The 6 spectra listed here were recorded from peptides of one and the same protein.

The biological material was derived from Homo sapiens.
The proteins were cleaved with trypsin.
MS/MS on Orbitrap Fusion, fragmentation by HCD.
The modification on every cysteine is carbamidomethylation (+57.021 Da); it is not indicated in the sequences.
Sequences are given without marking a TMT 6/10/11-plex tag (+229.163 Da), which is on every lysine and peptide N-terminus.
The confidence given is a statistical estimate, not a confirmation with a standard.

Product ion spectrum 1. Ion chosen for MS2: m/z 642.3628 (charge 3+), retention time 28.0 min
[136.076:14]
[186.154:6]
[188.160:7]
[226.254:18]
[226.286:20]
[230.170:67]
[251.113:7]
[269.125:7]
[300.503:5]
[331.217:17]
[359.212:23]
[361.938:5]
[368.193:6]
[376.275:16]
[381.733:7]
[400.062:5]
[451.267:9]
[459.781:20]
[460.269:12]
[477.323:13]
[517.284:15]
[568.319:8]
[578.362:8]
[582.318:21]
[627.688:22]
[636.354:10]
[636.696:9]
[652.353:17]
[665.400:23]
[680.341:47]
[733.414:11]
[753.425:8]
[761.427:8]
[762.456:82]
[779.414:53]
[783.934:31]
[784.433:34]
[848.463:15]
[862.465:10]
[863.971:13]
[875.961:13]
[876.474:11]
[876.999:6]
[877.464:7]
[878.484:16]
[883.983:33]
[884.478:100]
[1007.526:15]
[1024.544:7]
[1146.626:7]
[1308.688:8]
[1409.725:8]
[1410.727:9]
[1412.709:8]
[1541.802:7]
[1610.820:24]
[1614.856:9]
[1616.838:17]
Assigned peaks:
* 136.08 = imm Y
* 230.17 = cleaved tag
* 331.22 = a1
* 359.21 = b1
* 376.28 = y1
* 381.73 = y5^2+
* 451.27 = y6-NH3^2+
* 459.78 = y6^2+
* 477.32 = y2
* 517.28 = b3
* 578.36 = y3
* 582.32 = b8^2+
* 636.35 = precursor-H2O^3+
* 636.70 = precursor-NH3^3+
* 652.35 = a4
* 665.40 = y4
* 680.34 = b4
* 733.41 = y11^2+
* 762.46 = y5
* 779.41 = b5
* 783.93 = y12^2+
* 784.43 = y12^2+ M+1
* 878.48 = b6
* 1007.53 = b7
Matches:
  ETGYVVERPSTTK (99%)

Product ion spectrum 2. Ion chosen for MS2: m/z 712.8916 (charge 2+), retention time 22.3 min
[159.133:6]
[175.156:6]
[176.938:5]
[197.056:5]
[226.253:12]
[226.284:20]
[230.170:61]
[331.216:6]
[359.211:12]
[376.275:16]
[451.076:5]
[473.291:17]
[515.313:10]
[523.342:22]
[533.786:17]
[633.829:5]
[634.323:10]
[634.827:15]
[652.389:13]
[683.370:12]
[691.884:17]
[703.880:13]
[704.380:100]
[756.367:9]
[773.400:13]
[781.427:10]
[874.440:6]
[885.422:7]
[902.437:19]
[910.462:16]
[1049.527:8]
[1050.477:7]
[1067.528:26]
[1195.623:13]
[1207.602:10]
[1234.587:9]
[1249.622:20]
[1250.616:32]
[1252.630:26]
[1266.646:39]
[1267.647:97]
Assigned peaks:
* 230.17 = cleaved tag
* 331.22 = a1
* 359.21 = b1
* 376.28 = y1
* 515.31 = b2
* 523.34 = y2
* 533.79 = y6^2+
* 652.39 = y3
* 703.88 = precursor-H2O^2+
* 704.38 = precursor-NH3^2+
* 756.37 = b4-NH3
* 773.40 = b4
* 781.43 = y4
* 874.44 = a5
* 885.42 = b5-NH3
* 902.44 = b5
* 910.46 = y5
* 1049.53 = b6
Matches:
  EREEEFK (99%)

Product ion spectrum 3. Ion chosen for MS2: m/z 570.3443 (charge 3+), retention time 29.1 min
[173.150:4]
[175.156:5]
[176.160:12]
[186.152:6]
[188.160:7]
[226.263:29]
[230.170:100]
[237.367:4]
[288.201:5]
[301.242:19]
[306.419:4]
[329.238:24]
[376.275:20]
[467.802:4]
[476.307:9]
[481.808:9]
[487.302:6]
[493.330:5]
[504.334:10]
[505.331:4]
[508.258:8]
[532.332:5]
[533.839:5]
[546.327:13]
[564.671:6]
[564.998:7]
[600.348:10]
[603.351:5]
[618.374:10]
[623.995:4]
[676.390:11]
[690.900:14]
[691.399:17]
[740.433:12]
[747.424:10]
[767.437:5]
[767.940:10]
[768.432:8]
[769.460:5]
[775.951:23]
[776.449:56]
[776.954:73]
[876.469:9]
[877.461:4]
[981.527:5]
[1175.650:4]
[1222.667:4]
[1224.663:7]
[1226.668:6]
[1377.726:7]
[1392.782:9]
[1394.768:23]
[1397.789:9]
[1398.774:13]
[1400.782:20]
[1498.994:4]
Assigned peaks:
* 230.17 = cleaved tag
* 301.24 = a1
* 329.24 = b1
* 376.28 = y1
* 476.31 = b2
* 481.81 = b4^2+
* 487.30 = y2-NH3
* 504.33 = y2
* 546.33 = b5^2+
* 564.67 = precursor-NH3^3+
* 603.35 = b6^2+
* 618.37 = y3
* 690.90 = y7^2+
* 691.40 = y7^2+ M+1
* 747.42 = y4
* 876.47 = y5
Matches:
  VFKEENQK (99%)

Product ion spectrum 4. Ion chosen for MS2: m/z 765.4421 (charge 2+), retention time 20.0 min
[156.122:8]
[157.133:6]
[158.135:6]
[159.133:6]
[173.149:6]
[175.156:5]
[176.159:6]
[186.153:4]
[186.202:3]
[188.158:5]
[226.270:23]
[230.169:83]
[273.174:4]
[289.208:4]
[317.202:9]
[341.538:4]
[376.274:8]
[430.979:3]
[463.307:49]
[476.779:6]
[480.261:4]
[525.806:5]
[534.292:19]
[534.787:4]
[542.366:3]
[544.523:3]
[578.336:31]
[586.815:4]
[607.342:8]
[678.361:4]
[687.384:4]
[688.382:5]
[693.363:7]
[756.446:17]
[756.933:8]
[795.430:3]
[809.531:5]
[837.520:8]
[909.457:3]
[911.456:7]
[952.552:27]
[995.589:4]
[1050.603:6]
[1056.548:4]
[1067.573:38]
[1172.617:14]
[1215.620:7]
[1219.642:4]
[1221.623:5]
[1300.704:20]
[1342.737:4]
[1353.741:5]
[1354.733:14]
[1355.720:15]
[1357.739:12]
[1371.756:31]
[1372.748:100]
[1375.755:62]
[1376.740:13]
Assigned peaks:
* 230.17 = cleaved tag
* 289.21 = a1
* 317.20 = b1
* 376.27 = y1
* 463.31 = y2
* 476.78 = b4^2+
* 480.26 = b2
* 525.81 = y5^2+
* 534.29 = b5^2+
* 578.34 = y3
* 607.34 = y6^2+
* 693.36 = y4
* 756.45 = precursor-H2O^2+
* 756.93 = precursor-NH3^2+
* 809.53 = a3
* 837.52 = b3
* 952.55 = b4
* 1050.60 = y5
* 1067.57 = b5
Matches:
  SYKDDSK (99%)

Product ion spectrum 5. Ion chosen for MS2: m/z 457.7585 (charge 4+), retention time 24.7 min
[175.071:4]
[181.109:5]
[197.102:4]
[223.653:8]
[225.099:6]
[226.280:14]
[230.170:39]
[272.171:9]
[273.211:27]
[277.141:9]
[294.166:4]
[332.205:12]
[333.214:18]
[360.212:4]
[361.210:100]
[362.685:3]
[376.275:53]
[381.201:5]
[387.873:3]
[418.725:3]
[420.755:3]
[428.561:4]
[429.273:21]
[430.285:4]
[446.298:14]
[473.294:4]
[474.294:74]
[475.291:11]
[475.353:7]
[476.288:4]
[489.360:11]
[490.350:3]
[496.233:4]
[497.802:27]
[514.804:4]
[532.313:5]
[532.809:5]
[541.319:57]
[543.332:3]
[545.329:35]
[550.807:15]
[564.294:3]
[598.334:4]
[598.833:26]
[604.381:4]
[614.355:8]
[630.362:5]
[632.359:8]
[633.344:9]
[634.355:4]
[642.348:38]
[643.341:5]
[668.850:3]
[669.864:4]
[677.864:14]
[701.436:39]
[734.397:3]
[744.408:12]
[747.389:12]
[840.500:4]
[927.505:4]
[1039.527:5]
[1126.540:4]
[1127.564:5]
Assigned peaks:
* 197.10 = int SH-CO
* 225.10 = int SH
* 230.17 = cleaved tag
* 294.17 = int HR
* 332.21 = y6^3+
* 333.21 = a1
* 361.21 = b1
* 376.28 = y1
* 381.20 = int SHR
* 420.76 = y5-NH3^2+
* 428.56 = y9^3+
* 429.27 = y5^2+
* 446.30 = a2
* 474.29 = b2
* 497.80 = y6^2+
* 532.31 = y7-H2O^2+
* 532.81 = y7-NH3^2+
* 541.32 = y7^2+
* 545.33 = b3
* 564.29 = b8^2+
* 598.83 = y8^2+
* 604.38 = y3
* 614.36 = b4-H2O
* 632.36 = b4
* 633.34 = y9-H2O^2+
* 642.35 = y9^2+
* 677.86 = y10^2+
* 701.44 = y4
* 747.39 = b5
Matches:
  MIASDSHRPEVK (99%)

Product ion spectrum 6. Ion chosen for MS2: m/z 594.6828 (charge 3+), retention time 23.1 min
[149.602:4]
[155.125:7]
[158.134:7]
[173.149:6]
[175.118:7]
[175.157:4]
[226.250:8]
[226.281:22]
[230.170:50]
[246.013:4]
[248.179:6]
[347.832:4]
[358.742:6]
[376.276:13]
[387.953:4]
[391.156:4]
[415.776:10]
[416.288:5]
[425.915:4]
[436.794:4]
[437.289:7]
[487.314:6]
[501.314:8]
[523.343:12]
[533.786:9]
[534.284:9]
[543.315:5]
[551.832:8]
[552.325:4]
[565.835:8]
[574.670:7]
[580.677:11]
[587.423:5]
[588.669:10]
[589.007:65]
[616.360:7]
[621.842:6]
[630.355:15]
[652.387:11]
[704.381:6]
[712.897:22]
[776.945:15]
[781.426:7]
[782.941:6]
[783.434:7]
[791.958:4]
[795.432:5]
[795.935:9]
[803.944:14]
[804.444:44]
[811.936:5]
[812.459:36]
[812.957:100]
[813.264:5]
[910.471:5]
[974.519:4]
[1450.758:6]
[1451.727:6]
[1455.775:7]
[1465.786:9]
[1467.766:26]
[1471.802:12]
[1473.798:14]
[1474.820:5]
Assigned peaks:
* 230.17 = cleaved tag
* 358.74 = b2^2+
* 376.28 = y1
* 436.79 = b3^2+
* 501.31 = b4^2+
* 523.34 = y2
* 533.79 = y6^2+
* 534.28 = y6^2+ M+1
* 565.84 = b5^2+
* 587.42 = b1
* 588.67 = precursor-H2O^3+
* 589.01 = precursor-NH3^3+
* 621.84 = b6-NH3^2+
* 630.36 = b6^2+
* 652.39 = y3
* 781.43 = y4
* 910.47 = y5
Matches:
  KEREEEFK (99%)

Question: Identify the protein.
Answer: Bcl-2-associated transcription factor 1 (BCLAF1, Q9NYF8).

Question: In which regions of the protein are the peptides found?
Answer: ETGYVVERPSTTK (463-475), MIASDSHRPEVK (537-548), VFKEENQK (674-681), SYKDDSK (735-741), KEREEEFK (771-778), EREEEFK (772-778).

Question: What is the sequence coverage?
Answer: Sequence coverage: 48/920 residues, 5%.